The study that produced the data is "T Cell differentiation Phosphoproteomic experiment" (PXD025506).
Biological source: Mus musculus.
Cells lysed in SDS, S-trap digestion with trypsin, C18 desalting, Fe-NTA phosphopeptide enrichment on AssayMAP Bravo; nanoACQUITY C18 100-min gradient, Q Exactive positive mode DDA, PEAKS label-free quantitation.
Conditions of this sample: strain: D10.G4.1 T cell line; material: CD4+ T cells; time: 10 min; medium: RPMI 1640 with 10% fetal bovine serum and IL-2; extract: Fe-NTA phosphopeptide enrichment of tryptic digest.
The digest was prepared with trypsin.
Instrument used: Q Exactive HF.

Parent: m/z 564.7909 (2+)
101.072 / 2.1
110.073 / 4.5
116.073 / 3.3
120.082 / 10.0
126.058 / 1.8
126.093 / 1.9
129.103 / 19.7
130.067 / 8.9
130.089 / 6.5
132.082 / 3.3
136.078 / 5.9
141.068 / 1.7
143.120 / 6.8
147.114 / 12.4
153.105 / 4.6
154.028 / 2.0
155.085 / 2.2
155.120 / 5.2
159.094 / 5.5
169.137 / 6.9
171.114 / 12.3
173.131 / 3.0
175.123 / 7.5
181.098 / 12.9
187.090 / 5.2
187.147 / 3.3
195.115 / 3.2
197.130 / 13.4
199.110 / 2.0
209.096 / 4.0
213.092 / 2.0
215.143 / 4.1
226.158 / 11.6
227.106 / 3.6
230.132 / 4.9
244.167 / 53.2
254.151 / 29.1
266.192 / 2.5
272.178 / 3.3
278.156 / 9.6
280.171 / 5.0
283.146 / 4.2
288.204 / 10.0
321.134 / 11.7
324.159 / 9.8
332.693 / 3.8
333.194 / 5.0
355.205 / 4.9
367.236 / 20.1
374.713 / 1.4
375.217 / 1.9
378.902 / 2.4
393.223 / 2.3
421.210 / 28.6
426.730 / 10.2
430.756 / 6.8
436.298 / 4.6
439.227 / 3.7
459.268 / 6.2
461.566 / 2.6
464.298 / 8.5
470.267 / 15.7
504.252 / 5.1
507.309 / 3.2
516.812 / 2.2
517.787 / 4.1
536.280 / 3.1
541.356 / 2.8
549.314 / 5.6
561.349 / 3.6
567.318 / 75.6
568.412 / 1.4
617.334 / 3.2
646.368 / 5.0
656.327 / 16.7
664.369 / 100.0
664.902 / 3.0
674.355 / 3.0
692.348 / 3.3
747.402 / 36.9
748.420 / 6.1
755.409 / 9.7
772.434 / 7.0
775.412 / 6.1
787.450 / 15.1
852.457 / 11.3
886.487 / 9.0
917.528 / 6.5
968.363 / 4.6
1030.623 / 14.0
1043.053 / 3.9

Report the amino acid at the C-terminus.
Lysine (K).

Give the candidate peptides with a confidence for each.
LGLT[Phospho]PPPEPK (0.99)

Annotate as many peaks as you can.
664.369 is y6; 567.318 is y5; 244.167 is y2; 747.402 is y7-H3PO4; 421.210 is int(PPPE); 367.236 is b4-H3PO4; 129.103 is y1-H2O; 470.267 is y4; 147.114 is y1; 171.114 is b2; 226.158 is y2-H2O; 324.159 is int(PPE); 143.120 is a2; 130.089 is y1-NH3; 153.105 is b2-H2O; 209.096 is int(PE-H2O); 332.693 is y6^2; 227.106 is int(PE); 561.349 is b6-H3PO4; 195.115 is int(PP); 266.192 is b3-H2O; 199.110 is int(PE-CO)

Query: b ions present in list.
b2.

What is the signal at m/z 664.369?
That's y6 at m/z 664.369, in other words the last 6 residues (PPPEPK), charge 1+.

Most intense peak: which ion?
It is y6 at m/z 664.369: the last 6 residues (PPPEPK), charge 1+.

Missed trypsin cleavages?
No missed cleavages.